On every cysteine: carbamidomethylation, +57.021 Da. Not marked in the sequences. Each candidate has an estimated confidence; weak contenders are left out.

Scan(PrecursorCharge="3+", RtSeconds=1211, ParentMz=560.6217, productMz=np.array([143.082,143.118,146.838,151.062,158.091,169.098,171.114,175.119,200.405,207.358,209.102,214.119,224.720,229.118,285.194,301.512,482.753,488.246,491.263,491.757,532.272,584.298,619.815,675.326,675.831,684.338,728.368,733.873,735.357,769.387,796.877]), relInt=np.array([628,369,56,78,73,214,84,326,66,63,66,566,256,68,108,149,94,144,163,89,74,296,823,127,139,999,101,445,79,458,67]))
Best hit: AAAVEAGEHVTRPSER
Certainty: secure
Molecular formula: C69H114N24O25
Matched intensity: 81%
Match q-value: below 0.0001
Protein match: uroporphyrinogen-III C-methyltransferase (OGH68_20800, A0ABY6I9I9)
Taxon: Streptomyces peucetius
Neutral mass: 1678.843 Da
Stretches of unproven order: G7-E8, H9-R12, P13-E15
Peak identities:
- b2, 143.082
- int. AV-CO, 143.118
- y1-NH3, 158.091
- int. AV, 171.114
- y1, 175.119
- b3, 214.119
- int. VE, 229.118
- y8-NH3++, 482.753
- y4, 488.246
- y8++, 491.263
- y10++, 584.298
- y11++, 619.815
- y12-H2O++, 675.326
- y12-NH3++, 675.831
- y12++, 684.338
- y6-NH3, 728.368
- y13++, 733.873
- y14++, 769.387

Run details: The analysed material came from Streptomyces peucetius subsp. caesius. Digest: trypsin. Instrument: Q Exactive HF (fragmentation by HCD).